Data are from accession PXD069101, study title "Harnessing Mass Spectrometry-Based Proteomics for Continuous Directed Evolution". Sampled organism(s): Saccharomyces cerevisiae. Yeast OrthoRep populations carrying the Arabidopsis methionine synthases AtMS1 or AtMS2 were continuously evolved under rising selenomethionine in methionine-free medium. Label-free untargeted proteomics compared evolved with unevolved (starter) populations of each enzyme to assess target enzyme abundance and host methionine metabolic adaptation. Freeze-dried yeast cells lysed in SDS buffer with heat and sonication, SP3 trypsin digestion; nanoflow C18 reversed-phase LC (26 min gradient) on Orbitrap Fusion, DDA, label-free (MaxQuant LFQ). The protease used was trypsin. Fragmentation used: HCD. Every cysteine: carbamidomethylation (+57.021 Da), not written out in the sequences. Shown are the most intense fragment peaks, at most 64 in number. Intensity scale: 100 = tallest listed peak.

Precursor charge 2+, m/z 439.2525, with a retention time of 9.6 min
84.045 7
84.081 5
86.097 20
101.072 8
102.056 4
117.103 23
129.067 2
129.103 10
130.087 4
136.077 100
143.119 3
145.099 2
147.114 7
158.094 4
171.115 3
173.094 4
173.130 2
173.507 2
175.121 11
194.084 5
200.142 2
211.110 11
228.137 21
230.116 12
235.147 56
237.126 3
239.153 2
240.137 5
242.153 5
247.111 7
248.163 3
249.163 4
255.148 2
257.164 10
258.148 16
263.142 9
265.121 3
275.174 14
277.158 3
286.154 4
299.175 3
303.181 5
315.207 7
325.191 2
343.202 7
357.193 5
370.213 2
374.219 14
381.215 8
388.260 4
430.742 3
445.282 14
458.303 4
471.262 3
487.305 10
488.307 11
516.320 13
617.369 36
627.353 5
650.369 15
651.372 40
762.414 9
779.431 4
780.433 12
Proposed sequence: VQYIAGAR - 0.99
Modifications: none
Error: +9.9 ppm
Intensity explained: 37%
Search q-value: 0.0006
Protein match: NADP-specific glutamate dehydrogenase 1 (GDH1, P07262)
Taxon: Saccharomyces cerevisiae
Residues the ladder does not order: V1-Q2, G6-A7
Peak labels:
imm Q-NH3 84.045
imm L/I 86.097
imm Q 101.072
imm Y 136.077
y1-NH3+ 158.094
y1+ 175.121
a2+ 200.142
b2-NH3+ 211.110
b2+ 228.137
int. IAG 242.153
y3-NH3+ 286.154
y3+ 303.181
y4-NH3+ 357.193
y4+ 374.219
precursor-NH3++ 430.742
y5+ 487.305
y6+ 650.369